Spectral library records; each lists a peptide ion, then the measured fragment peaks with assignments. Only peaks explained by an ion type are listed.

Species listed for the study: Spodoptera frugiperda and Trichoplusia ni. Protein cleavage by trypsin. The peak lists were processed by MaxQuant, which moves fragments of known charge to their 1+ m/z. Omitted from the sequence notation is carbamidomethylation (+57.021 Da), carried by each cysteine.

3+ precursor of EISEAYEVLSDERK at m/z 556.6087
136.076, 14 = Imm-Y
189.087, 19 = internal-SE-CO
199.071, 12 = internal-SE-H2O
207.113, 12 = internal-AY-CO
215.139, 60 = a2
217.082, 35 = internal-SE
225.124, 9 = b2-H2O
235.108, 15 = internal-AY
243.134, 11 = b2
288.119, 29 = internal-SEA
293.114, 21 = internal-YE
303.213, 9 = y2
312.156, 12 = b3-H2O
364.151, 16 = internal-EAY
432.257, 24 = y3
479.257, 11 = y8-H2O++
547.286, 15 = y4
634.317, 83 = y5
660.831, 11 = y11-H2O++
661.318, 9 = y11-NH3++
747.402, 100 = y6
846.470, 65 = y7
975.512, 78 = y8
1138.575, 78 = y9
1209.614, 76 = y10
1338.656, 22 = y11
1425.686, 84 = y12
Match confidence: 0.99